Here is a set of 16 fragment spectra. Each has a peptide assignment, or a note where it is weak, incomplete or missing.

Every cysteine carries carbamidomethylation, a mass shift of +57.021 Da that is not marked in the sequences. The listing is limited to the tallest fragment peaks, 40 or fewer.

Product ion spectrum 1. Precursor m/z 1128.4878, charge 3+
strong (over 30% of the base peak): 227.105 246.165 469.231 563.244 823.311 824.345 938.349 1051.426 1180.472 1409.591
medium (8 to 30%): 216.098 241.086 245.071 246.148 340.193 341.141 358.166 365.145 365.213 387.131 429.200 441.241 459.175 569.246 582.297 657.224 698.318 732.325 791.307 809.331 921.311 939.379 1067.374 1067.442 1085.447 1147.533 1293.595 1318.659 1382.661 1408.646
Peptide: LYDCQEEEIPELEIDVDELLDMESDDAR
Estimated probability: 60%
Next best: another sequence or form (40%)
Peak annotations:
459.18 → y(4)-NH3
823.31 → y(7)
921.31 → y(8)-NH3
938.35 → b(7)
1051.43 → y(9)
1180.47 → b(9)

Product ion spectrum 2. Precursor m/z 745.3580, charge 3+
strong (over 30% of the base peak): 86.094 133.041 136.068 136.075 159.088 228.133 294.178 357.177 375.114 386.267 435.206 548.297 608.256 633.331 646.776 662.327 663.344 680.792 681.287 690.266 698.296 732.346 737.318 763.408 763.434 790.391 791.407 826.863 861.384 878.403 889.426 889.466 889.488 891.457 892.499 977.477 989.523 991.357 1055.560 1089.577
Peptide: IDIDNSGYVSDYELQDLFK
Estimated probability: 90%
Next best: -
Calculated mass: 2233.0427 Da
Precursor error: +4.3 ppm
Share of listed intensity explained: 34%
Cleavages seen: 7 of 18
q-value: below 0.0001
Protein's organism: Homo sapiens
Residues the ladder does not order: I1-D4, N5-Y8, S10-D11, L14-L17, F18-K19
Peak annotations:
86.09 → immonium L/I
136.08 → immonium Y
294.18 → y(2)
357.18 → LQD internal
633.33 → y(5)-NH3
698.30 → b(7)-NH3
763.43 → y(6)
861.38 → b(8)-NH3
878.40 → b(8)
889.43 → y(15)++
892.50 → y(7)
977.48 → b(9)
1055.56 → y(8)

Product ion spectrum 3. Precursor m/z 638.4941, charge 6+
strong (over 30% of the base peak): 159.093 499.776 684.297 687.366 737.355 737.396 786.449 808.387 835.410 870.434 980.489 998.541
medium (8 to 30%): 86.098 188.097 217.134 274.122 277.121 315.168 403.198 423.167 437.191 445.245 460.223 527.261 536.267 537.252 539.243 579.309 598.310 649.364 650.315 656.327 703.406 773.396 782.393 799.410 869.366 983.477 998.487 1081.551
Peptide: NTPFLYDLVMTHALEWPSLTAQWLPDVTRPEGK
Estimated probability: 60%
Next best: another sequence or form (40%)
Peak annotations:
86.10 → immonium L/I
159.09 → immonium W
315.17 → y(3)-H2O
460.22 → b(4)
499.78 → y(9)++
649.36 → y(11)++
687.37 → y(6)
737.40 → y(19)+++
786.45 → y(7)
799.41 → y(14)++
998.54 → y(9)

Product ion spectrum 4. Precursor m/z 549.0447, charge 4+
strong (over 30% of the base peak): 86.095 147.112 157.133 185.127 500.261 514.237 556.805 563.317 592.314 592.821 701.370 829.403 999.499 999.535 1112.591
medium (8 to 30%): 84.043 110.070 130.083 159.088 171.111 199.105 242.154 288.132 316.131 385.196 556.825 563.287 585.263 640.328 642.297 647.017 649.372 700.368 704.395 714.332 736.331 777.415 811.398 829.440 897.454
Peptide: ALAPTWEQLALGLEHSETVK
Estimated probability: 90%
Next best: -
Calculated mass: 2192.1477 Da
Precursor error: +0.9 ppm
Share of listed intensity explained: 59%
Cleavages seen: 9 of 19
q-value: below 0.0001
Protein's organism: Homo sapiens
Residues the ladder does not order: A1-L2, A3-W6, E7-Q8, G12-L13, H15-V19
Peak annotations:
84.04 → immonium E-H2O
86.10 → immonium L/I
110.07 → immonium H
147.11 → y(1)
157.13 → a(2)
171.11 → LG internal
185.13 → b(2)
288.13 → TW internal
316.13 → WE internal
500.26 → y(9)++
556.81 → y(10)++
592.31 → y(11)++
592.82 → y(11)++ isotope
700.37 → y(6)
777.42 → y(14)++
811.40 → y(7)-H2O
829.40 → y(7)
897.45 → b(8)
999.50 → y(9)
1112.59 → y(10)

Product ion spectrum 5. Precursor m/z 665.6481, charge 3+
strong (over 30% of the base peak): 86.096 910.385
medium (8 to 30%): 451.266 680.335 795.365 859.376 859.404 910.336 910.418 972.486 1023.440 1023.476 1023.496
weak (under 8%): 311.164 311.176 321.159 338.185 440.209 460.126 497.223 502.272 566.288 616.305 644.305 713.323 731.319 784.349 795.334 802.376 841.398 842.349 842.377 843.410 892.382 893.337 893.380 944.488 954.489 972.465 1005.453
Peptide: NPVEGFSAGLIDDNDLYR
Estimated probability: 99%
Next best: -
Calculated mass: 1993.9381 Da
Precursor error: -7.8 ppm
Share of listed intensity explained: 70%
Cleavages seen: 12 of 17
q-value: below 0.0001
Protein's organism: Homo sapiens
Residues the ladder does not order: N1-V3, G5-F6, S7-A8, Y17-R18
Peak annotations:
86.10 → immonium L/I
311.18 → b(3)
321.16 → y(2)-NH3
338.19 → y(2)
440.21 → b(4)
451.27 → y(3)
566.29 → y(4)
644.31 → b(6)
680.34 → y(5)
713.32 → b(7)-H2O
784.35 → b(8)-H2O
795.37 → y(6)
802.38 → b(8)
841.40 → b(9)-H2O
842.38 → b(9)-NH3
859.40 → b(9)
892.38 → y(7)-H2O
893.38 → y(7)-NH3
910.39 → y(7)
944.49 → a(10)
972.49 → b(10)
1005.45 → y(8)-H2O
1023.48 → y(8)

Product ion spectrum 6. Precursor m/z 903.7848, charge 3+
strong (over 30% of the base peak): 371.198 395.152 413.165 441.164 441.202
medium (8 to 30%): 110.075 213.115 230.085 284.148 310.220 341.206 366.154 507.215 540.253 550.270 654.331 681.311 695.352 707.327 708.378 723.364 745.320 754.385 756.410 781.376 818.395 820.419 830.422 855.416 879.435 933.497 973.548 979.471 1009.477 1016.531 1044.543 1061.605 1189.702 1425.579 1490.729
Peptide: [Gln->pyro-Glu]-QDDVVQLELPVTEAQQLLSACLEK
Estimated probability: 90%
Next best: -
Calculated mass: 2708.3579 Da
Precursor error: -9.3 ppm
Share of listed intensity explained: 30%
Cleavages seen: 7 of 23
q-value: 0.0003
Protein's organism: Homo sapiens
Residues the ladder does not order: Q1-V4, V5-L7, E8-V11, E13-Q16, S19-K24
Peak annotations:
413.17 → a(4)
441.16 → b(4)
695.35 → y(12)++
707.33 → y(6)
781.38 → b(7)
820.42 → y(7)
933.50 → y(8)
1044.54 → y(9)-NH3
1490.73 → y(13)

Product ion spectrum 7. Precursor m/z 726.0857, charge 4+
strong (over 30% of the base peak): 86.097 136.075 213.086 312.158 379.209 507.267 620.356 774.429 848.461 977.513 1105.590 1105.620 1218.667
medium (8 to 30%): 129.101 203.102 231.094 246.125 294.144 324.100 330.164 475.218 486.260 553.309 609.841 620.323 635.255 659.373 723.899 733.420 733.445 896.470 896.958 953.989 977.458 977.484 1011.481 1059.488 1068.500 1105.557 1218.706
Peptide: ETVYCLNDDDETEVLKEDIIQGFR
Estimated probability: 99%
Next best: -
Calculated mass: 2900.3386 Da
Precursor error: -8.6 ppm
Share of listed intensity explained: 78%
Cleavages seen: 17 of 23
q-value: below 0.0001
Protein's organism: Homo sapiens
Residues the ladder does not order: E1-T2, Y4-L6, D10-E11, G22-R24
Peak annotations:
86.10 → immonium L/I
136.08 → immonium Y
203.10 → a(2)
213.09 → b(2)-H2O
231.09 → b(2)
312.16 → b(3)-H2O
324.10 → YC internal
330.16 → b(3)
379.21 → y(3)
475.22 → b(4)-H2O
507.27 → y(4)
553.31 → y(9)++
609.84 → y(10)++
620.36 → y(5)
635.26 → b(5)-H2O
659.37 → y(11)++
723.90 → y(12)++
733.45 → y(6)
774.43 → y(13)++
848.46 → y(7)
896.47 → y(15)++
953.99 → y(16)++
977.51 → y(8)
1011.48 → y(17)++
1059.49 → y(18)-H2O++
1068.50 → y(18)++
1105.59 → y(9)
1218.67 → y(10)

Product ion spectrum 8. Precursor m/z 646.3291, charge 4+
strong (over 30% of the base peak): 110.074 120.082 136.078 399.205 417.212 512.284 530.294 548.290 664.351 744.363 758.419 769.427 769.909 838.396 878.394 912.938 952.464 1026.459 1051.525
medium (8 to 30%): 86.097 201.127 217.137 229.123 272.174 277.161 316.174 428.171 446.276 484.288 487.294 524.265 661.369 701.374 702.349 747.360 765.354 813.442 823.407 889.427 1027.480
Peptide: HRDFLQEVCLRPSADPIFEPR
Estimated probability: 90%
Next best: -
Calculated mass: 2581.2860 Da
Precursor error: +0.5 ppm
Share of listed intensity explained: 31%
Cleavages seen: 5 of 20
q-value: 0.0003
Protein's organism: Homo sapiens
Residues the ladder does not order: H1-Q6, E7-D15, F18-E19, P20-R21
Peak annotations:
86.10 → immonium L/I
110.07 → immonium H
120.08 → immonium F
272.17 → y(2)
399.21 → b(6)++
548.29 → y(4)
661.37 → y(5)
758.42 → y(6)
912.94 → b(15)++
952.46 → b(16)-H2O++

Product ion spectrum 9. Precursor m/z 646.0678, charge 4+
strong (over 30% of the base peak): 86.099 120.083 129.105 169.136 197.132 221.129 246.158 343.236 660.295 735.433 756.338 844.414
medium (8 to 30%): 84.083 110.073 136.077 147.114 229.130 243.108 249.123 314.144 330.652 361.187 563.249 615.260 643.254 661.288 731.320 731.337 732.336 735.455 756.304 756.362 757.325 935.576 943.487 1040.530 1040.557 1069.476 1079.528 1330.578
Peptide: FNDEHIPESPYLVPVIAPSDDAR
Estimated probability: 99%
Next best: -
Calculated mass: 2580.2496 Da
Precursor error: -2.9 ppm
Share of listed intensity explained: 49%
Cleavages seen: 11 of 22
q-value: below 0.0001
Protein's organism: Homo sapiens
Residues the ladder does not order: F1-H5, P7-S9, P10-V13, S19-D20, A22-R23
Peak annotations:
86.10 → immonium L/I
110.07 → immonium H
120.08 → immonium F
136.08 → immonium Y
229.13 → y(2)-NH3
246.16 → y(2)
330.65 → y(6)++
361.19 → y(3)
563.25 → y(5)
615.26 → a(5)
643.25 → b(5)
660.30 → y(6)
731.34 → y(7)
756.34 → b(6)
844.41 → y(8)
943.49 → y(9)
1040.53 → y(10)
1069.48 → b(9)

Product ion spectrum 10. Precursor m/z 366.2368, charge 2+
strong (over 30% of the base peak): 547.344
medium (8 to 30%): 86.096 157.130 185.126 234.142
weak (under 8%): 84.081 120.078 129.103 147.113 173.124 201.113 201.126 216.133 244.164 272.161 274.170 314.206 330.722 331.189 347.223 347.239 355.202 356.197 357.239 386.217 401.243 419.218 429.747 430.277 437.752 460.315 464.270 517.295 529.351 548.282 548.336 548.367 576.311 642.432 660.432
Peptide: AISLLSK
Estimated probability: 85%
Next best: ALSLISK (5%); ALSLLSK (5%)
Calculated mass: 730.4589 Da
Precursor error: +0.2 ppm
Share of listed intensity explained: 77%
Cleavages seen: 6 of 6
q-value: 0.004
Residues the ladder does not order: none
Peak annotations (first sequence):
84.08 → immonium K-NH3
86.10 → immonium L/I
129.10 → y(1)-H2O
147.11 → y(1)
157.13 → a(2)
185.13 → b(2)
216.13 → y(2)-H2O
234.14 → y(2)
244.16 → a(3)
272.16 → b(3)
314.21 → ISL internal
330.72 → y(6)++
347.22 → y(3)
460.32 → y(4)
547.34 → y(5)
660.43 → y(6)

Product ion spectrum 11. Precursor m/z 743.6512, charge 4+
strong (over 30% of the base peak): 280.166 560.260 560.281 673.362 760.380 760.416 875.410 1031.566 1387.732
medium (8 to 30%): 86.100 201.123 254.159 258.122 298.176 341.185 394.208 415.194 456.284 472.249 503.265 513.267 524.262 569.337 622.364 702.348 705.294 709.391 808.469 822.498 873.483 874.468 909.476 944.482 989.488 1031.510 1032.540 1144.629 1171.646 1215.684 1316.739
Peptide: SSTSPTTNVLLSPLSVATALSALSLGAEQR
Estimated probability: 90%
Next best: -
Calculated mass: 2970.5873 Da
Precursor error: -3.9 ppm
Share of listed intensity explained: 44%
Cleavages seen: 10 of 29
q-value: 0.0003
Protein's organism: Homo sapiens
Residues the ladder does not order: S1-V9, L10-V16, S21-A22, L23-S24, A27-R30
Peak annotations:
280.17 → LSP-H2O internal
298.18 → LSP internal
415.19 → y(3)-NH3
503.27 → y(4)
513.27 → PTTNV internal
560.28 → y(5)
673.36 → y(6)
873.48 → y(8)
875.41 → b(9)
1031.57 → y(10)
1144.63 → y(11)
1215.68 → y(12)
1316.74 → y(13)
1387.73 → y(14)

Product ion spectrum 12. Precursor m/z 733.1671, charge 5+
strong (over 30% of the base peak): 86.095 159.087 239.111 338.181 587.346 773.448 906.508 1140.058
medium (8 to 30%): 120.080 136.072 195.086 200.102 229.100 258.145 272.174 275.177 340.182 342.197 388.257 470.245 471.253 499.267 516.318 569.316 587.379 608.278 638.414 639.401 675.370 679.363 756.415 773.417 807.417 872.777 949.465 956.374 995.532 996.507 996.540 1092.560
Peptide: THVPMLQVWTADKPHPQEEYLDCLWAQIQK
Estimated probability: 90%
Next best: -
Calculated mass: 3660.7857 Da
Precursor error: +3.6 ppm
Share of listed intensity explained: 50%
Cleavages seen: 9 of 29
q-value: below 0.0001
Protein's organism: Homo sapiens
Residues the ladder does not order: T1-H2, P4-L6, V8-W9, T10-L24, I28-K30
Peak annotations:
86.10 → immonium L/I
200.10 → AQ internal
229.10 → PM internal
239.11 → b(2)
258.15 → y(2)-NH3
338.18 → b(3)
340.18 → b(6)++
388.26 → y(3)
470.25 → PMLQ internal
499.27 → LWAQ internal
516.32 → y(4)
587.35 → y(5)
679.36 → b(6)
756.42 → y(6)-NH3
773.42 → y(6)
807.42 → b(7)
1092.56 → b(9)

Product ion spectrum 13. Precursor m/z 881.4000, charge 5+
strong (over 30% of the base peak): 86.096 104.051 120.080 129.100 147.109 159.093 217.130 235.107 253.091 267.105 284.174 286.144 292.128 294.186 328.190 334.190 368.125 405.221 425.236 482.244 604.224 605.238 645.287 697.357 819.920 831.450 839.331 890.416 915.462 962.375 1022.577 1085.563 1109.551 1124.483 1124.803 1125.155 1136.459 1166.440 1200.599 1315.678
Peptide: VLDVSNSFAVPFDEDDKDDSVWFLDHDYLENMYGMFK
Estimated probability: 60%
Next best: another sequence or form (40%)
Peak annotations:
86.10 → immonium L/I
104.05 → immonium M
120.08 → immonium F
159.09 → immonium W
294.19 → y(2)
328.19 → b(3)
482.24 → y(4)
604.22 → PFDED internal
697.36 → b(7)-H2O
915.46 → b(9)-H2O
1124.48 → y(27)+++

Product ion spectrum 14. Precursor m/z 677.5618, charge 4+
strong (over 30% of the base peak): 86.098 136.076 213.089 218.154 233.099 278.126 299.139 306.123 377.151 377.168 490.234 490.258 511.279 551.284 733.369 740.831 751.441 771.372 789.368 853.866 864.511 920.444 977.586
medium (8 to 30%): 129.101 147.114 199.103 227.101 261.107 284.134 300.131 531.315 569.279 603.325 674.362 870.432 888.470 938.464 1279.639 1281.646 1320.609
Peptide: SPDVGLYGVIPECGETYHSDLAEAK
Estimated probability: 90%
Next best: -
Calculated mass: 2706.2483 Da
Precursor error: -11.1 ppm
Share of listed intensity explained: 36%
Cleavages seen: 9 of 24
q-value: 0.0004
Protein's organism: Homo sapiens
Residues the ladder does not order: S1-G8, V9-I10, P11-E12, G14-Y17, S19-D20, L21-E23
Peak annotations:
86.10 → immonium L/I
129.10 → y(1)-H2O
136.08 → immonium Y
147.11 → y(1)
218.15 → y(2)
531.32 → y(5)
551.28 → b(6)-H2O
733.37 → y(7)
740.83 → y(13)++
771.37 → b(8)-H2O
789.37 → b(8)
853.87 → y(15)++
870.43 → y(8)
1320.61 → y(12)

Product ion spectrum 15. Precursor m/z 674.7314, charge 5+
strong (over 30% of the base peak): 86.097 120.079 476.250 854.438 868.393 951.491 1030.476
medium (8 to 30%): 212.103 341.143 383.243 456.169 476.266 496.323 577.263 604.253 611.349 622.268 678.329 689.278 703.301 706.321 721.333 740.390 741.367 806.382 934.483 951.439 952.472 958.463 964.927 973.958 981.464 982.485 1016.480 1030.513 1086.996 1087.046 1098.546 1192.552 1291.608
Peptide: SGPQDHVFIYFTDHGSTGILVFPNEDLHVK
Estimated probability: 90%
Next best: -
Calculated mass: 3368.6466 Da
Precursor error: -7.7 ppm
Share of listed intensity explained: 64%
Cleavages seen: 13 of 29
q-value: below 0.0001
Protein's organism: Homo sapiens
Residues the ladder does not order: S1-H6, Y10-F11, T12-I19, L20-V21, H28-K30
Peak annotations:
86.10 → immonium L/I
120.08 → immonium F
212.10 → PN internal
341.14 → PQD internal
383.24 → y(3)
456.17 → PNED internal
476.25 → y(8)++
496.32 → y(4)
604.25 → b(6)-H2O
611.35 → y(5)
622.27 → b(6)
721.33 → b(7)
740.39 → y(6)
854.44 → y(7)
868.39 → b(8)
951.49 → y(8)
964.93 → b(18)-H2O++
981.46 → b(9)
1030.48 → b(19)++
1098.55 → y(9)
1291.61 → b(11)

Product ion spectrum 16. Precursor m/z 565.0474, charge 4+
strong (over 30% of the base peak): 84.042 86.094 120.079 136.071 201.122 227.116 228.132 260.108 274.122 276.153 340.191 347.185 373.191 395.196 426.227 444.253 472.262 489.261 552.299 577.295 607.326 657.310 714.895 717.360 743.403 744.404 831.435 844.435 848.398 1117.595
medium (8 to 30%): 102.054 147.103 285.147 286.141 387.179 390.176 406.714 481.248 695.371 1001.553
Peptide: VCLVQGTAEALNAVHSFIAEK
Estimated probability: 90%
Next best: -
Calculated mass: 2256.1573 Da
Precursor error: +1.4 ppm
Share of listed intensity explained: 30%
Cleavages seen: 6 of 20
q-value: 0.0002
Protein's organism: Homo sapiens
Residues the ladder does not order: V1-C2, Q5-N12, A13-V14, H15-A19, E20-K21
Peak annotations:
86.09 → immonium L/I
102.05 → immonium E
120.08 → immonium F
260.11 → b(2)
276.15 → y(2)
373.19 → b(3)
472.26 → b(4)
831.44 → y(7)
1001.55 → y(9)

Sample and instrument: The sample was taken from Homo sapiens. Proteins were proteolysed with trypsin. Acquired on TripleTOF 5600.